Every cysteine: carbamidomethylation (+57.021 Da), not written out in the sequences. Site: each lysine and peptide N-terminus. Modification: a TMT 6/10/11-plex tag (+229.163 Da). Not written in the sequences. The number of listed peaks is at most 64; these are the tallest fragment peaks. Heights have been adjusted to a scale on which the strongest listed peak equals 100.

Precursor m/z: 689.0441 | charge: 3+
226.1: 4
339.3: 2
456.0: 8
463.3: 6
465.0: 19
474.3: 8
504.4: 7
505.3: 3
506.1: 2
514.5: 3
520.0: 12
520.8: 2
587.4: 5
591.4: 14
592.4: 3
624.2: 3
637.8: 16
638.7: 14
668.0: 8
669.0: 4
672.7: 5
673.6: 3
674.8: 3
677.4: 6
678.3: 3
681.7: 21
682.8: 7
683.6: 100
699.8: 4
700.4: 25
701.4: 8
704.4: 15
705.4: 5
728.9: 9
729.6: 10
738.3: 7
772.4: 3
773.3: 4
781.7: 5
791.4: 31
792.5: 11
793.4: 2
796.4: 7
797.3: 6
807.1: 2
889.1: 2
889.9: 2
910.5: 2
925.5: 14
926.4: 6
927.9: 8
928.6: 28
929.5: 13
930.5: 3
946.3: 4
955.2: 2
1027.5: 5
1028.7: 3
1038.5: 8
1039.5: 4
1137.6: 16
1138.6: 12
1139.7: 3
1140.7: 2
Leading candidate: EDILPQLVHSLSSQNR
Probability correct: 99%
Precursor error: -3.0 ppm; Protein match: Sperm-associated antigen 6 (SPAG6, A0A671WBP1); Location: 82-97; Order not shown by the fragments: E1-D2, P5-Q6, S13-Q14, N15-R16
Ion assignments:
ion	m/z
y8^2	465.0
b2	474.3
y4	504.4
y9^2	514.5
b7^2	520.0
b3	587.4
y5	591.4
y5+i	592.4
b9^2	637.8
b10^2	681.7
y12^2	683.6
b4	700.4
b4+i	701.4
y6	704.4
y6+i	705.4
b11-H2O^2	728.9
b12^2	781.7
y7	791.4
y7+i	792.5
y14^2	796.4
b14^2	889.1
b6	925.5
b6+i	926.4
y8	928.6
y8+i	929.5
y9	1027.5
y9+i	1028.7
b8	1137.6
b8+i	1138.6

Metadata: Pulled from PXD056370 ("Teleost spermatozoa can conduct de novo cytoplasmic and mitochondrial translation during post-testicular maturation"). The sample was taken from Sparus aurata. Enzyme: trypsin. The experiment used CID for fragmentation. Expect fragment mass errors of up to 0.5 m/z.